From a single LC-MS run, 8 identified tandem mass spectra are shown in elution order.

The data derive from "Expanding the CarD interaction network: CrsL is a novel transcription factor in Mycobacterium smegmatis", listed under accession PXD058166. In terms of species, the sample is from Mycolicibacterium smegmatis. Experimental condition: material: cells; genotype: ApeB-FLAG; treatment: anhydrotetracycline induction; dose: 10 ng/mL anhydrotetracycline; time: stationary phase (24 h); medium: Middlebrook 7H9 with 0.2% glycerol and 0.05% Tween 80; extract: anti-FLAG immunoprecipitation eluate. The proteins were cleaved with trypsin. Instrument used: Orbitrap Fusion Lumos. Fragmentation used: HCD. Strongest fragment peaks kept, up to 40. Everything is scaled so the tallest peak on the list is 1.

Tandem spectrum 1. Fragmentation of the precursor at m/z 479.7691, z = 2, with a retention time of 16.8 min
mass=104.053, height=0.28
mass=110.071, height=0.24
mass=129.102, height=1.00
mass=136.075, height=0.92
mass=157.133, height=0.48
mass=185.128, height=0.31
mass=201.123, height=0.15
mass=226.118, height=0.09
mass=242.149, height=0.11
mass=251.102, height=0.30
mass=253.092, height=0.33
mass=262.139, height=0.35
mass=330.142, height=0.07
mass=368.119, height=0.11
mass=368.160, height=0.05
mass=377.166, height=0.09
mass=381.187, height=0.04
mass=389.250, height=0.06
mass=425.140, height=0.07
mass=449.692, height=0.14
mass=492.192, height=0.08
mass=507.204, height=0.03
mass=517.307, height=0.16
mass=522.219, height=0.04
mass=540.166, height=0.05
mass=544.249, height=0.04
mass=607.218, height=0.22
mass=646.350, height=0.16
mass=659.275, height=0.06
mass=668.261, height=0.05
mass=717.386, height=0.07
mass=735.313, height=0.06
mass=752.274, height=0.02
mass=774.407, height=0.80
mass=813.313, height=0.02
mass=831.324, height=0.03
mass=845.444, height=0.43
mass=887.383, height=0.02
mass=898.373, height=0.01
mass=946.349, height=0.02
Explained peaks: y3 +TLR (389.250), y4 +Q (517.307), y5 +E (646.350), y6 +A (717.386), y7 +G (774.407), y8 +A (845.444), b2 +IA (185.128), b3 +G (242.149), a2 (157.133)
Candidates, best first:
* IAGAEQTLR	99%
Modifications: none; Theoretical neutral mass: 957.5243 Da; Share of listed intensity explained: 34%; Neutral mass: 957.524 Da

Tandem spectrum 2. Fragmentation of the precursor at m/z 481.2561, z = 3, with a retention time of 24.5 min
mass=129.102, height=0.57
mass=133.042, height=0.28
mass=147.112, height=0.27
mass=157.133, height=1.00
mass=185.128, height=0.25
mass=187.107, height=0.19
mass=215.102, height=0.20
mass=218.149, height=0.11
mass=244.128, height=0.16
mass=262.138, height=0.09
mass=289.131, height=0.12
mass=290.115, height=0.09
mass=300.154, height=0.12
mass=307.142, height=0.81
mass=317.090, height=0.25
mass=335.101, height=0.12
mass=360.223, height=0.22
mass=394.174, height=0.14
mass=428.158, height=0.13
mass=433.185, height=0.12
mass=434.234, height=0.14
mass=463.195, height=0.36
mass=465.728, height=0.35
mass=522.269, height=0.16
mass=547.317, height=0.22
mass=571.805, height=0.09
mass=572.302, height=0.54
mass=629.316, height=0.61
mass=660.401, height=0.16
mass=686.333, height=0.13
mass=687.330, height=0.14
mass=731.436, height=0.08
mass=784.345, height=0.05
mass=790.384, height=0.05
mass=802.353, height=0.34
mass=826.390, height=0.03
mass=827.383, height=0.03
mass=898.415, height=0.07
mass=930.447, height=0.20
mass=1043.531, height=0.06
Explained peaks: y1 +K (147.112), y2 +A (218.149), y4 +AA (360.223), y6 +PD (572.302), y7 +D (687.330), y8 +D (802.353), y9 +K (930.447), y9²⁺ (465.728), y10 +I (1043.531), y10²⁺ (522.269), y11²⁺ +V (571.805), y12²⁺ +D (629.316), b2 +AL (185.128), b3 +D (300.154), y1-H2O (129.102), y8-H2O (784.345), a2 (157.133), DV-CO internal (187.107), DV internal (215.102), KD internal (244.128)
Candidates, best first:
* ALDVIKDDPDAAAK	99%
Modifications: none; Theoretical neutral mass: 1440.7460 Da; Share of listed intensity explained: 62%; Neutral mass: 1440.746 Da

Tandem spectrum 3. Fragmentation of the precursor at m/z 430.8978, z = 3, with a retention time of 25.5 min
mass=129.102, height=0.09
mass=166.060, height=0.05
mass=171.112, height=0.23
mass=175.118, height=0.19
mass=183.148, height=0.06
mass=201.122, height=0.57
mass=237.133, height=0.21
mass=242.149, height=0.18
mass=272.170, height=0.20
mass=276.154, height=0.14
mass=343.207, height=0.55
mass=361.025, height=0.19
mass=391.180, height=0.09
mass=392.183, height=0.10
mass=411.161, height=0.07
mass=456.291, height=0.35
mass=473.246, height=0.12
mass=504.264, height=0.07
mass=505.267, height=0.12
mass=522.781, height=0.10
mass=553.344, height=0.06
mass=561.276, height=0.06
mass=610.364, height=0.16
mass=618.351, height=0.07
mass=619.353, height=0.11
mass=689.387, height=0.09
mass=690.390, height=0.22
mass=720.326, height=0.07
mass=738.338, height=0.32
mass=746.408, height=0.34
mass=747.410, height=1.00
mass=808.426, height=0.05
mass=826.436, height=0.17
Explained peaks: y1 +R (175.118), y2 +P (272.170), y3 +A (343.207), y4 +I (456.291), y5 +P (553.344), y6 +G (610.364), y8 +TD (826.436), b7 (738.338), y8-H2O (808.426), y9-H2O²⁺ (473.246), y10-H2O²⁺ (522.781), b7-H2O (720.326), a2 (201.122), VH internal (237.133), HTDG internal (411.161)
Candidates, best first:
* DIVHTDGPIAPR	99%
Modifications: none; Theoretical neutral mass: 1289.6728 Da; Share of listed intensity explained: 50%; Neutral mass: 1289.672 Da

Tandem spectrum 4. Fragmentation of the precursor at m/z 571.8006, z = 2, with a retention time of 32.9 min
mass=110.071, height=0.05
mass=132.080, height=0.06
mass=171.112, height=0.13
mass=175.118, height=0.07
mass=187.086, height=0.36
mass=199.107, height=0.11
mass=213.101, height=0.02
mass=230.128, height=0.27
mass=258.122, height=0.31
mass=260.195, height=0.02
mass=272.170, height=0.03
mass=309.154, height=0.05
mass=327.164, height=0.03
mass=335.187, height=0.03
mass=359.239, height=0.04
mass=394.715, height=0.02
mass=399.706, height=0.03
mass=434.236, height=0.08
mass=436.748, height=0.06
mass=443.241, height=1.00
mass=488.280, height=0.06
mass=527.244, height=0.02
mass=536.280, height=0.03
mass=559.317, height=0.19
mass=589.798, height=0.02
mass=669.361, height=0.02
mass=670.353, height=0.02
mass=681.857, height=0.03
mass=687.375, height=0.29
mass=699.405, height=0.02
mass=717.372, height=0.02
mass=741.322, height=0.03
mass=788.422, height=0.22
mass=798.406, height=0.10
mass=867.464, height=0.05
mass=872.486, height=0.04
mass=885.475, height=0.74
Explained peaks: y1 +R (175.118), y3 +LA (359.239), y4 +E (488.280), y5 +A (559.317), y6 +Q (687.375), y7 +T (788.422), y7²⁺ (394.715), y8 +P (885.475), y8²⁺ (443.241), y9²⁺ +W (536.280), b2 +AW (258.122), y6-H2O (669.361), y6-NH3 (670.353), y6-H2O²⁺ (335.187), y8-H2O (867.464), y8-H2O²⁺ (434.236), a2 (230.128), PT-CO internal (171.112), PT internal (199.107), PTQ-H2O internal (309.154), PTQ internal (327.164), PTQAE internal (527.244)
Candidates, best first:
* AWPTQAELAR	99%
Modifications: none; Theoretical neutral mass: 1141.5880 Da; Share of listed intensity explained: 81%; Neutral mass: 1141.587 Da

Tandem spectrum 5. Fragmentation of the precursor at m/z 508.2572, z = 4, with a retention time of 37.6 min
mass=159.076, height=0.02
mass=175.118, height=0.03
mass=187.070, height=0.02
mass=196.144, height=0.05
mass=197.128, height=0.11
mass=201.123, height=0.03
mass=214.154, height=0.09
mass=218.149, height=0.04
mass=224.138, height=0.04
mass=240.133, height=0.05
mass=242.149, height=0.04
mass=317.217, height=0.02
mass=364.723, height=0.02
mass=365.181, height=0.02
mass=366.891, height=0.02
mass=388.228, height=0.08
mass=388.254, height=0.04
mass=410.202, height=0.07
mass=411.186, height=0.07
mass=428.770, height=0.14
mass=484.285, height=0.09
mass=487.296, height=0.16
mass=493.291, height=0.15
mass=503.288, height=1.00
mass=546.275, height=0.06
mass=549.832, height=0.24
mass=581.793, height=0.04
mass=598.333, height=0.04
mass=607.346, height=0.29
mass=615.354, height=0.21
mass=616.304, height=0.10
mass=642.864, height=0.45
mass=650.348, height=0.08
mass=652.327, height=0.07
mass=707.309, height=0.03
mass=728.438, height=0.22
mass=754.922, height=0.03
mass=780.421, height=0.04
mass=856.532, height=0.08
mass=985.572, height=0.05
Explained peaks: y2 +AK (218.149), y3 +V (317.217), y4 +A (388.254), y6 +FD (650.348), b2 +AS (159.076), b10²⁺ (546.275), b11²⁺ +A (581.793), y2-NH3 (201.123), b12-H2O²⁺ (616.304), AVA internal (242.149)
Candidates, best first:
* ASLEKNPHDVASMFDAVAK	90%
Modifications: none; Theoretical neutral mass: 2028.9939 Da; Share of listed intensity explained: 11%; Neutral mass: 2029.000 Da

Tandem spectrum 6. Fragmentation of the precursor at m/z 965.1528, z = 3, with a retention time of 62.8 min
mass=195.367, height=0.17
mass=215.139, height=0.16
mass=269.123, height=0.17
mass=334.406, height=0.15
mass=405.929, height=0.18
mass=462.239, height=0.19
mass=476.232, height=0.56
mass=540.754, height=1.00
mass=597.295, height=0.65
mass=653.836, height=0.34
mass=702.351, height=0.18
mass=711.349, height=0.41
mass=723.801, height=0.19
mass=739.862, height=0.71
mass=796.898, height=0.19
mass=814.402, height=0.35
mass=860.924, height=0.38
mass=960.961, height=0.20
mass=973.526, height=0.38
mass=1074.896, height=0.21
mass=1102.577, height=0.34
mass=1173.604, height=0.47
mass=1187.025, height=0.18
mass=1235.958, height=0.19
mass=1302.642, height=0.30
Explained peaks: y9 (973.526), y10 +E (1102.577), y11 +A (1173.604), y12 +E (1302.642), b7 (814.402), b8²⁺ +H (476.232), b9²⁺ +E (540.754), b10²⁺ +L (597.295), b11²⁺ +L (653.836), b12²⁺ +D (711.349), b13²⁺ +G (739.862), b15²⁺ +LE (860.924), b17²⁺ +AE (960.961), b2-NH3 (269.123), b12-H2O²⁺ (702.351)
Candidates, best first:
* ERVEQTAHELLDGLEAESGVVDIVER	90%
Modifications: none; Theoretical neutral mass: 2892.4465 Da; Share of listed intensity explained: 78%; Neutral mass: 2892.437 Da

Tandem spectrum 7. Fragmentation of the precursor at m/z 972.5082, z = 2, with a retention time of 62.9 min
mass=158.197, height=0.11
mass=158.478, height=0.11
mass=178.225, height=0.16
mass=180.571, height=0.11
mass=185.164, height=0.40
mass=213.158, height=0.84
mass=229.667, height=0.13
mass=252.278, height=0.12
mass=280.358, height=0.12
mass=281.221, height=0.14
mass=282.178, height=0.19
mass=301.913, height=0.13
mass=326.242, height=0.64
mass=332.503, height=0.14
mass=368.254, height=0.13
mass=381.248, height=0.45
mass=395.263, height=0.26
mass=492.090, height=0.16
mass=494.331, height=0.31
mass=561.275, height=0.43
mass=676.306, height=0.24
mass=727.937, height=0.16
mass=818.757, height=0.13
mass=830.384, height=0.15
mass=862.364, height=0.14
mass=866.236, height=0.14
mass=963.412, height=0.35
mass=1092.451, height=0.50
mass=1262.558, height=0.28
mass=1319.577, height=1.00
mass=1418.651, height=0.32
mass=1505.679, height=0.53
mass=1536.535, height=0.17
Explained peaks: y4 (561.275), y5 +D (676.306), y7 +AD (862.364), y8 +T (963.412), y9 +E (1092.451), y11 +GI (1262.558), y12 +G (1319.577), y13 +V (1418.651), y14 +S (1505.679), b2 +LV (213.158), b3 +L (326.242), a2 (185.164)
Candidates, best first:
* LVLISVGGIETADDAWER	99%
Modifications: none; Theoretical neutral mass: 1943.0000 Da; Share of listed intensity explained: 62%; Neutral mass: 1943.002 Da

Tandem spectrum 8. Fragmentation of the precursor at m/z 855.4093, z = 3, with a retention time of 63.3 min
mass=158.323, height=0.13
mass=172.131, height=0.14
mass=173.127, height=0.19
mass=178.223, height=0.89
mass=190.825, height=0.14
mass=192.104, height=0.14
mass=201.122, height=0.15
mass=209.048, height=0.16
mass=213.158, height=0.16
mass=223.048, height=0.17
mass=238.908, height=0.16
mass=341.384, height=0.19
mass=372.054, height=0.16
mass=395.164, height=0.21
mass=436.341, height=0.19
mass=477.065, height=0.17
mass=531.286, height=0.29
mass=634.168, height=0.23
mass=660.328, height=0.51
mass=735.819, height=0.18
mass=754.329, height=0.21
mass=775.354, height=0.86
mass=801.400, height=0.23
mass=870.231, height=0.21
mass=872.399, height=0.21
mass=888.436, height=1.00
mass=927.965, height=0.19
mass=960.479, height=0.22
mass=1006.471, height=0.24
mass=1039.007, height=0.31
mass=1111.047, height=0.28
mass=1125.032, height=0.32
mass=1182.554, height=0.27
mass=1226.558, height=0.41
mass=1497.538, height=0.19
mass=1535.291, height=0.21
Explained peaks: y4 (531.286), y5 +E (660.328), y6 +D (775.354), y7 +L (888.436), y18²⁺ (1039.007), y20²⁺ +GD (1125.032), y21²⁺ +D (1182.554), b2 +LS (201.122), a2 (173.127)
Candidates, best first:
* LSDGDFTLDREAADAVLDEINER	90%
Modifications: none; Theoretical neutral mass: 2563.2038 Da; Share of listed intensity explained: 39%; Neutral mass: 2563.206 Da